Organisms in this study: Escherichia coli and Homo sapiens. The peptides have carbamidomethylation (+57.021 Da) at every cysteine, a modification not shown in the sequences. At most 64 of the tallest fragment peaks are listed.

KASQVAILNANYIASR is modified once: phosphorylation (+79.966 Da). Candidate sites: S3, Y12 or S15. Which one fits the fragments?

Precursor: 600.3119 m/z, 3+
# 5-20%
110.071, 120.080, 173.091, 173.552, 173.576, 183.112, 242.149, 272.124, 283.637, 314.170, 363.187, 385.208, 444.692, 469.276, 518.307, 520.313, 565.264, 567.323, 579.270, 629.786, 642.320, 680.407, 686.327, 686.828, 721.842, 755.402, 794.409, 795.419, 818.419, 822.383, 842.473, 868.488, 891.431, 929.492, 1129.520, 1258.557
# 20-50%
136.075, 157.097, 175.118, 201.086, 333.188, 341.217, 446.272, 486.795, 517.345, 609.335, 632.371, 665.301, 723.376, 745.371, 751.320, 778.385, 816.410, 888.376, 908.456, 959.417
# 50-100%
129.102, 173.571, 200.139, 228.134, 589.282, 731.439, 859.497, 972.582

The site is S3, and the peptide is written KAS(ph)QVAILNANYIASR. The modification must be on S3, not on Y12, to fit y5+ at 609.335, b7+ at 778.385 and y8+ at 908.456. Localization to S3 is in line with y5+ at 609.335, b7+ at 778.385 and y8+ at 908.456; localization to S15 is not.

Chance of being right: 99%
What each peak is:
* 175.12 = y1+ +R
* 333.19 = y3+ +AS
* 446.27 = y4+ +I
* 609.34 = y5+ +Y
* 723.38 = y6+ +N
* 794.41 = y7+ +A
* 908.46 = y8+ +N
* 200.14 = b2+ +KA
* 665.30 = b6+
* 778.39 = b7+ +I
* 891.43 = y8-NH3+
* 183.11 = b2-NH3+
* 567.32 = b6-H3PO4+
* 680.41 = b7-H3PO4+
* 341.22 = ILN internal
* 136.08 = imm. Y